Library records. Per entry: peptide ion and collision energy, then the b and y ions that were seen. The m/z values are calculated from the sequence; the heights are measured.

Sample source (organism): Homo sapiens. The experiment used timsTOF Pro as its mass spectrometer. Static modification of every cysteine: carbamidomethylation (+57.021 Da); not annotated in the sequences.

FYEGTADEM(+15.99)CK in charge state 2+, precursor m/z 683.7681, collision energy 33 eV
307.143  192 [y2]
311.139  823 [b2]
440.182  304 [b3]
454.179  480 [y3]
497.203  336 [b4]
583.221  471 [y4]
598.251  232 [b5]
669.288  208 [b6]
698.248  631 [y5]
769.286  320 [y6]
784.315  376 [b7]
870.333  440 [y7]
913.357  320 [b8]
927.355  999 [y8]
1056.397  480 [y9]
1219.461  88 [y10]

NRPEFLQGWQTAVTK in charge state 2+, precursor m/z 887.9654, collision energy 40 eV
248.160  805 [y2]
271.151  139 [b2]
347.229  999 [y3]
497.247  833 [b4]
644.315  402 [b5]
647.372  819 [y6]
757.399  569 [b6]
833.452  153 [y7]
885.458  860 [b7]
890.473  652 [y8]
1128.558  333 [b9]
1256.617  624 [b10]
1428.702  153 [b12]
1527.770  708 [b13]

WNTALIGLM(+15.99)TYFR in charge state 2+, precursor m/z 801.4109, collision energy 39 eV
301.130  664 [b2]
322.187  49 [y2]
402.177  757 [b3]
473.214  504 [b4]
485.251  466 [y3]
586.298  412 [y4]
699.382  320 [b6]
733.334  441 [y5]
756.404  184 [b7]
846.418  49 [y6]
869.488  315 [b8]
903.439  999 [y7]
1016.523  713 [y8]
1129.607  402 [y9]
1200.645  529 [y10]
1280.634  141 [b11]
1301.692  49 [y11]
1415.735  107 [y12]

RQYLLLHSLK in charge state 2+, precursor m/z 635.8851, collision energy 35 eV
347.229  904 [y3]
448.230  580 [b3]
484.288  647 [y4]
561.314  476 [b4]
597.372  419 [y5]
674.398  685 [b5]
787.482  999 [b6]
924.541  419 [b7]
1011.573  647 [b8]

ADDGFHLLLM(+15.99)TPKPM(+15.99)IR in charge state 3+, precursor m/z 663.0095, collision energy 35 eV
288.203  425 [y2]
302.098  752 [b3]
359.120  425 [b4]
379.223  554 [y6²⁺]
435.211  544 [b8²⁺]
435.238  524 [y3]
503.265  455 [y8²⁺]
506.188  228 [b5]
532.291  742 [y4]
559.807  653 [y9²⁺]
565.271  880 [b10²⁺]
615.795  366 [b11²⁺]
616.349  633 [y10²⁺]
643.247  574 [b6]
660.386  228 [y5]
664.321  544 [b12²⁺]
672.891  692 [y11²⁺]
728.369  880 [b13²⁺]
741.420  752 [y12²⁺]
756.331  287 [b7]
757.439  999 [y6]
814.954  603 [y13²⁺]
843.465  653 [y14²⁺]
858.487  326 [y7]
869.415  475 [b8]
900.979  366 [y15²⁺]
982.499  673 [b9]
1129.535  544 [b10]
1230.582  109 [b11]
1231.690  139 [y10]

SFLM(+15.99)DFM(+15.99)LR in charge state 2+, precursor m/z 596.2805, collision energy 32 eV
235.108  566 [b2]
288.203  478 [y2]
348.192  330 [b3]
435.238  257 [y3]
495.227  191 [b4]
582.307  492 [y4]
697.334  999 [y5]
757.323  323 [b6]
844.369  779 [y6]
957.453  397 [y7]

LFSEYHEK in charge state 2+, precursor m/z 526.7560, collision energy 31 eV
261.160  219 [b2]
276.155  325 [y2]
348.192  412 [b3]
413.214  999 [y3]
576.278  793 [y4]
705.320  431 [y5]
777.357  368 [b6]
792.352  874 [y6]
939.421  443 [y7]

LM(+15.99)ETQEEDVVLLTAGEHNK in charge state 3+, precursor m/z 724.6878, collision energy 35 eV
261.127  319 [b2]
328.162  311 [y6²⁺]
378.685  235 [y7²⁺]
390.169  257 [b3]
398.215  639 [y3]
435.227  287 [y8²⁺]
491.217  90 [b4]
491.769  328 [y9²⁺]
527.257  177 [y4]
541.304  150 [y10²⁺]
584.279  625 [y5]
619.276  339 [b5]
648.351  101 [y12²⁺]
655.316  527 [y6]
712.873  175 [y13²⁺]
748.318  513 [b6]
756.363  999 [y7]
777.394  235 [y14²⁺]
841.423  101 [y15²⁺]
869.448  491 [y8]
877.361  109 [b7]
891.947  169 [y16²⁺]
956.454  224 [b17²⁺]
956.468  96 [y17²⁺]
982.532  576 [y9]
992.388  467 [b8]
1029.986  65 [y18²⁺]
1081.600  145 [y10]
1091.456  150 [b9]
1180.668  128 [y11]
1190.525  377 [b10]
1295.695  27 [y12]
1303.609  180 [b11]
1424.738  57 [y13]

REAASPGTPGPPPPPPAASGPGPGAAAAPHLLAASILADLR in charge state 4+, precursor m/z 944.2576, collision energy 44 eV
288.203  505 [y2]
357.188  270 [b3]
385.693  576 [b8²⁺]
428.225  188 [b4]
434.220  294 [b9²⁺]
511.257  464 [b11²⁺]
515.257  335 [b5]
559.783  494 [b12²⁺]
587.351  658 [y5]
608.309  517 [b13²⁺]
612.310  71 [b6]
656.836  470 [b14²⁺]
669.331  341 [b7]
695.414  546 [y13²⁺]
700.435  159 [y6]
770.379  770 [b8]
787.467  159 [y7]
789.407  59 [b17²⁺]
858.504  165 [y8]
868.442  59 [b19²⁺]
914.526  317 [y19²⁺]
924.453  359 [b10]
929.541  317 [y9]
945.479  482 [b21²⁺]
991.563  59 [y21²⁺]
1020.073  341 [y22²⁺]
1021.506  470 [b11]
1042.625  141 [y10]
1063.589  811 [y23²⁺]
1118.559  241 [b12]
1134.627  288 [y25²⁺]
1183.153  229 [y26²⁺]
1231.679  799 [y27²⁺]
1280.206  999 [y28²⁺]
1312.664  71 [b14]
1328.732  323 [y29²⁺]
1377.259  323 [y30²⁺]
1389.821  65 [y13]
1454.296  59 [y32²⁺]

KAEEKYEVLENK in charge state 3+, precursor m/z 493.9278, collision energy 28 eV
261.156  694 [y2]
293.663  497 [b5²⁺]
329.182  140 [b3]
375.195  658 [b6²⁺]
390.198  342 [y3]
439.716  109 [b7²⁺]
447.732  393 [y7²⁺]
458.225  585 [b4]
503.282  999 [y4]
511.779  833 [y8²⁺]
576.301  714 [y9²⁺]
586.320  549 [b5]
602.351  751 [y5]
640.822  347 [y10²⁺]
667.335  145 [b11²⁺]
676.341  968 [y11²⁺]
731.393  300 [y6]
749.383  160 [b6]
878.425  714 [b7]
894.457  248 [y7]
977.494  129 [b8]
1022.552  487 [y8]
1090.578  145 [b9]

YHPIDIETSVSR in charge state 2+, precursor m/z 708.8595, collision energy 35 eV
262.151  339 [y2]
301.130  999 [b2]
398.182  205 [b3]
448.251  134 [y4]
549.299  298 [y5]
626.293  164 [b5]
678.342  275 [y6]
791.426  269 [y7]
906.453  368 [y8]
1019.537  140 [y9]
1116.589  485 [y10]

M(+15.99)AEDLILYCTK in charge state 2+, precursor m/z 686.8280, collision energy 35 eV
248.160  559 [y2]
348.122  513 [b3]
408.191  433 [y3]
463.149  879 [b4]
571.254  986 [y4]
576.233  420 [b5]
684.339  999 [y5]
689.317  160 [b6]
797.423  559 [y6]
802.401  340 [b7]
910.507  233 [y7]
965.465  326 [b8]
1025.534  453 [y8]
1125.495  213 [b9]
1154.576  273 [y9]
1225.613  293 [y10]

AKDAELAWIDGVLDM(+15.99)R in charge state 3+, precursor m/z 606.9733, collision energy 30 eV
322.154  273 [y2]
386.203  158 [b4]
411.195  166 [y7²⁺]
437.181  312 [y3]
443.227  354 [b8²⁺]
515.246  154 [b5]
550.265  982 [y4]
557.282  154 [b10²⁺]
585.793  359 [b11²⁺]
628.330  115 [b6]
649.334  120 [y5]
699.367  999 [b7]
706.355  333 [y6]
749.383  196 [b14²⁺]
821.382  615 [y7]
885.446  359 [b8]
934.466  376 [y8]
998.531  98 [b9]
1113.557  120 [b10]
1170.579  218 [b11]
1269.647  120 [b12]